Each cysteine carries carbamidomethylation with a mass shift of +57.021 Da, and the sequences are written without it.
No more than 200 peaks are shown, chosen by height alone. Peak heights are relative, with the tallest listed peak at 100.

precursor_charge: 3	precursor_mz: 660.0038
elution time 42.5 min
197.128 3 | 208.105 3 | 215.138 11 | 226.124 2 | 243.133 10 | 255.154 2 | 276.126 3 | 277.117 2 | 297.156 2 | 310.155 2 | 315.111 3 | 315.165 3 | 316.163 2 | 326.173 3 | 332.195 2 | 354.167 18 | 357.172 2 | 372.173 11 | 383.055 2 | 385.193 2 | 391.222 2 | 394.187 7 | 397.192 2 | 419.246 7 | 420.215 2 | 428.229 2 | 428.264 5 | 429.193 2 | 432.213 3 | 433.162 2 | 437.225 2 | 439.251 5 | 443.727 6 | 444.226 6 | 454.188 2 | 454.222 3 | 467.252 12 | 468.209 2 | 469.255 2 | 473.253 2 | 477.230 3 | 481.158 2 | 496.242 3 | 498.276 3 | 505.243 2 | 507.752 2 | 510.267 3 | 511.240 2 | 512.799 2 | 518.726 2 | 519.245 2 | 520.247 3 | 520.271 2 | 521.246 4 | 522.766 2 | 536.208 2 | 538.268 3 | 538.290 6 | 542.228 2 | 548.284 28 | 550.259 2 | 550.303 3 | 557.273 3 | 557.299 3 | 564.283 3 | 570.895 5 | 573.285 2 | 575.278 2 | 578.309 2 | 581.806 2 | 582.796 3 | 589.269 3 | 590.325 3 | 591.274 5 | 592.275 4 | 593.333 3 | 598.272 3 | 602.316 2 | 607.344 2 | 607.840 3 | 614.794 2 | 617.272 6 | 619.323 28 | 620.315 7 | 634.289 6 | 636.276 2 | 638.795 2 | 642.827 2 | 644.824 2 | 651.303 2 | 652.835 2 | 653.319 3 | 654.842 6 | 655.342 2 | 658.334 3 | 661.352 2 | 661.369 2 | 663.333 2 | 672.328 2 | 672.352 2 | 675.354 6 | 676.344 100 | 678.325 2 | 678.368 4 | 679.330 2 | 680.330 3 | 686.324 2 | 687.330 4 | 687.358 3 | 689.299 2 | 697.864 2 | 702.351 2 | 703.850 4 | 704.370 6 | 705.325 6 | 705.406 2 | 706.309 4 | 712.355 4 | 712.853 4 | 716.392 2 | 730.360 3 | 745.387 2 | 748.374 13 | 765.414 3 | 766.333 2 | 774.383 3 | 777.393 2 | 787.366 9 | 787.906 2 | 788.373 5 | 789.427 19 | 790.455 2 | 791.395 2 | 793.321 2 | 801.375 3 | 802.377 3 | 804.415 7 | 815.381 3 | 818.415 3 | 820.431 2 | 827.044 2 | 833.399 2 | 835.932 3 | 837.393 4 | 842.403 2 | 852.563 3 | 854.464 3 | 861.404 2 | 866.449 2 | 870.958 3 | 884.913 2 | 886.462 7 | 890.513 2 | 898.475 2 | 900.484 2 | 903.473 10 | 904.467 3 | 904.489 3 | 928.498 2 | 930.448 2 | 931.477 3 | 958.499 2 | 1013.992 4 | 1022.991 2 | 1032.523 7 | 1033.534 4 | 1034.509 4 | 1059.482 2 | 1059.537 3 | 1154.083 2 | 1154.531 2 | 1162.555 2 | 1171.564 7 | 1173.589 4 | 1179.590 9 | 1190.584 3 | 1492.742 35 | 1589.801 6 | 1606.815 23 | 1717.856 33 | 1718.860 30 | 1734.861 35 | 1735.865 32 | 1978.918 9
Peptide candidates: {"EIELADKFENLGAQ(+0.98)MIR": "99%"}
Matched intensity: 43%
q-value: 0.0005
Measured neutral mass: 1976.990 Da
Fragment assignments:
419.246 y(3)
548.284 y(4)
619.323 y(5)
676.344 y(6)
789.427 y(7)
903.473 y(8)
1032.523 y(9)
1179.590 y(10)
1606.815 y(14)
243.133 b(2)
372.173 b(3)
538.268 b(9) 2+
680.330 b(12) 2+
443.727 y(8)-NH3 2+
507.752 y(9)-H2O 2+
1162.555 y(10)-NH3
1589.801 y(14)-NH3
1717.856 y(15)-H2O
354.167 b(3)-H2O
467.252 b(4)-H2O
538.290 b(5)-H2O
653.319 b(6)-H2O
1171.564 b(10)-H2O
642.827 b(11)-H2O 2+
837.393 b(15)-NH3 2+
215.138 a(2)
277.117 internal FE
315.165 internal ADK
444.226 y(8)-NH3 2+ isotope
1033.534 y(9) isotope
1718.860 y(15)-H2O isotope

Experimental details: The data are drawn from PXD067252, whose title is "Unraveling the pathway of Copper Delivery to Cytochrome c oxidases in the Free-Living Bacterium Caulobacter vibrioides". Biological source: Caulobacter vibrioides NA1000. Conditions of this sample: strain: NA1000; material: whole cells. Protease for the digest: trypsin. Source instrument: timsTOF Pro.